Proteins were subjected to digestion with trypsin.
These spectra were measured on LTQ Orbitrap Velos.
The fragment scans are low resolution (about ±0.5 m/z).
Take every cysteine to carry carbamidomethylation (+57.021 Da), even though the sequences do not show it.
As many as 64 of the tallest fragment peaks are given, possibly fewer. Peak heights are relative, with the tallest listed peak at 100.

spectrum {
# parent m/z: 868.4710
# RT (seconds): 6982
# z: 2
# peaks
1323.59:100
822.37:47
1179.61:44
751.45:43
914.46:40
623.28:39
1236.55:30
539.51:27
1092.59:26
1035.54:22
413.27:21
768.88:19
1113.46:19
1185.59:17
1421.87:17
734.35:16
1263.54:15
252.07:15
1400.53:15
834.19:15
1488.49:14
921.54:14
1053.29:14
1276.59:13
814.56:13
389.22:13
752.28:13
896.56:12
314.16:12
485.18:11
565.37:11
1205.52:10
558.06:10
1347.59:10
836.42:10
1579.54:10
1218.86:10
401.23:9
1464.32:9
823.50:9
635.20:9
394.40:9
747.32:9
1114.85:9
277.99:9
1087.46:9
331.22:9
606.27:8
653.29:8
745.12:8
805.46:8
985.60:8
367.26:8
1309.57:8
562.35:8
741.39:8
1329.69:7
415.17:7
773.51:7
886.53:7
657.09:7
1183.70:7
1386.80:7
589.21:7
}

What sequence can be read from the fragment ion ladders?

The precursor appears at m/z 868.4710 with charge 2+; its neutral mass is 1734.927 Da.

y-ion series, C-terminus onward, starting at 19.018 (water plus a proton):
y 389.22: +370.20 = a gap, left open
y 623.28: +234.06 = a gap that could be A + Y, or F + S, or H + P, or M(+15.99) + S
y 751.45: +128.17 = K/Q
y 822.37: +70.92 = A
y 921.54: +99.17 = V
y 1035.54: +114.00 = N
y 1092.59: +57.05 = G
y 1179.61: +87.02 = S
y 1236.55: +56.94 = G
y 1323.59: +87.04 = S
MH+ - last y ion: 412.34 = a gap, left open

b series, reading in from the N-terminus, initial value a proton (1.007):
b 314.16: +313.15 = a gap, left open
b 413.27: +99.11 = V
b 914.46: +501.19 = a gap, left open
b 985.60: +71.14 = A
b 1113.46: +127.86 = K/Q
b 1276.59: +163.13 = Y
b 1347.59: +71.00 = A
Interval from the last b ion to the full peptide (MH+ less H2O): 370.33 = a gap, left open

These steps get as far as [313.15]VSGSGNVA(K/Q)YA[370.20], leaving the gaps open.

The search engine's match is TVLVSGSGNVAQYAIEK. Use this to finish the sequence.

TVL accounts for the 313.15 gap (calc. 313.200).
IEK accounts for the 370.20 gap (calc. 370.222).
The whole peptide comes to 1734.915 Da, against 1734.927 measured.

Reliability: 0.99
Assigned peaks:
314.16  b3
389.22  y3
413.27  b4
606.27  y5-NH3
623.28  y5
653.29  y13-H2O^2+
734.35  y6-NH3
751.45  y6
752.28  y6 isotope
768.88  y15^2+
805.46  y7-NH3
822.37  y7
823.50  y7 isotope
886.53  a10
914.46  b10
921.54  y8
985.60  b11
1035.54  y9
1092.59  y10
1113.46  b12
1179.61  y11
1236.55  y12
1276.59  b13
1323.59  y13
1329.69  b14-H2O
1347.59  b14